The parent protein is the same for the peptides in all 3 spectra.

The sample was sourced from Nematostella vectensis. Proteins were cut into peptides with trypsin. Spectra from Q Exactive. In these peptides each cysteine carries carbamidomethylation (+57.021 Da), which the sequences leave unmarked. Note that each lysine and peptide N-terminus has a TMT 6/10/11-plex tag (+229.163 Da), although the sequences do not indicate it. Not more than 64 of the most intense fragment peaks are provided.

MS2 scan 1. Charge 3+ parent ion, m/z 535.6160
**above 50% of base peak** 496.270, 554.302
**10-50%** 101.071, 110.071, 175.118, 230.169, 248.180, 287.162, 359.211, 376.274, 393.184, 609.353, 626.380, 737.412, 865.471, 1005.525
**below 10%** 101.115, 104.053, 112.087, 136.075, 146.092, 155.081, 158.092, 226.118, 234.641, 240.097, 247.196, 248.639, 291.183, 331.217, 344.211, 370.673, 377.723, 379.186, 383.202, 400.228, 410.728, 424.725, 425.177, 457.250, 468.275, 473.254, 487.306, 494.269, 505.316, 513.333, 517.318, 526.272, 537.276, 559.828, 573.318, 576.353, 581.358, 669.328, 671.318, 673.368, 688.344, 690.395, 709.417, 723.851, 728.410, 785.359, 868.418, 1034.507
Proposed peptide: EHLQQADPGPQR (99%)
Annotated peaks: 175.12 is y_1, 400.23 is y_3, 457.25 is y_4, 554.30 is y_5, 669.33 is y_6, 868.42 is y_8, 359.21 is b_1, 496.27 is b_2, 248.64 is b_2^2, 609.35 is b_3, 737.41 is b_4, 865.47 is b_5, 526.27 is b_7^2, 158.09 is y_1-NH3, 383.20 is y_3-NH3, 537.28 is y_5-NH3, 424.73 is b_5-NH3^2, 1034.51 is b_7-NH3, 331.22 is a_1, 468.28 is a_2, 581.36 is a_3, 709.42 is a_4, 155.08 is int PG, 226.12 is int PQ, 101.07 is imm. Q, 110.07 is imm. H, 112.09 is imm. R-NH3, 230.17 is intact tag

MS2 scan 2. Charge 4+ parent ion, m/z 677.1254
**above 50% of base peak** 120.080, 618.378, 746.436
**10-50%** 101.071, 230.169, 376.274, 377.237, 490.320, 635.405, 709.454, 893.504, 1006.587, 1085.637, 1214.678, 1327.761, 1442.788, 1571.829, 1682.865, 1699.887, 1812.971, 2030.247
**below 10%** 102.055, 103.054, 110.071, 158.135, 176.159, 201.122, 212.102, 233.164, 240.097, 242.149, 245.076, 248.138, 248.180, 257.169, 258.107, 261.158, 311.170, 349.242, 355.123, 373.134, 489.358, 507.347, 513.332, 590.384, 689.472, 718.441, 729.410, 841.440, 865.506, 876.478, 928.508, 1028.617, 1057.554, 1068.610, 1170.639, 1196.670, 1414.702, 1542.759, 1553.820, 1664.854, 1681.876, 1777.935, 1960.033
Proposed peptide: FLQQFLQEDIEGYRPVHK (99%)
Annotated peaks: 376.27 is y_1, 513.33 is y_2, 257.17 is y_2^2, 709.45 is y_4, 1028.62 is y_6, 1085.64 is y_7, 1214.68 is y_8, 1327.76 is y_9, 1442.79 is y_10, 1571.83 is y_11, 1699.89 is y_12, 1812.97 is y_13, 1960.03 is y_14, 377.24 is b_1, 490.32 is b_2, 618.38 is b_3, 746.44 is b_4, 893.50 is b_5, 1006.59 is b_6, 1068.61 is y_7-NH3, 1196.67 is y_8-H2O, 1553.82 is y_11-H2O, 1681.88 is y_12-H2O, 1682.87 is y_12-NH3, 841.44 is y_12-H2O^2, 729.41 is b_4-NH3, 876.48 is b_5-NH3, 349.24 is a_1, 590.38 is a_3, 718.44 is a_4, 865.51 is a_5, 233.16 is int FL-CO, 240.10 is int QE-H2O, 242.15 is int LQ, 245.08 is int ED, 258.11 is int QE, 261.16 is int FL, 355.12 is int QED-H2O, 373.13 is int QED, 101.07 is imm. Q, 102.06 is imm. E, 110.07 is imm. H, 120.08 is imm. F, 230.17 is intact tag

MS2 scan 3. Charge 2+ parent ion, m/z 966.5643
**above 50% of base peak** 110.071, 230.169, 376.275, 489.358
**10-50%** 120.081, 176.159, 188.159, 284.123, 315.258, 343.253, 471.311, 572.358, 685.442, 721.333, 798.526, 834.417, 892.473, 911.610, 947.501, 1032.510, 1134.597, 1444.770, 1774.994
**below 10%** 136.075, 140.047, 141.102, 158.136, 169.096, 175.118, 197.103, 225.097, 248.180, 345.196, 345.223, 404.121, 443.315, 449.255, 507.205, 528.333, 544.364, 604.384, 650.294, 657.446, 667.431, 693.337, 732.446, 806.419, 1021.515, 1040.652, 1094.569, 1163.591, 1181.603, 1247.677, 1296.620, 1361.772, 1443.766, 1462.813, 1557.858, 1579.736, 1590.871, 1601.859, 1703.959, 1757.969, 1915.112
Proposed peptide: LQTLILECQDIK (99%)
Annotated peaks: 376.28 is y_1, 489.36 is y_2, 604.38 is y_3, 732.45 is y_4, 892.47 is y_5, 1021.52 is y_6, 1134.60 is y_7, 1247.68 is y_8, 343.25 is b_1, 471.31 is b_2, 572.36 is b_3, 685.44 is b_4, 798.53 is b_5, 911.61 is b_6, 1040.65 is b_7, 1443.77 is b_10, 667.43 is b_4-H2O, 315.26 is a_1, 443.32 is a_2, 544.36 is a_3, 657.45 is a_4, 404.12 is int CQD, 230.17 is intact tag

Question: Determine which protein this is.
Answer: Uncharacterized protein (NEMVEDRAFT_v1g223229, A7T734).

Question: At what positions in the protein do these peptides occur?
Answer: EHLQQADPGPQR (22-33), FLQQFLQEDIEGYRPVHK (111-128), LQTLILECQDIK (826-837).

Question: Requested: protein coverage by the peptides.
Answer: 4% (42 of 1046 residues).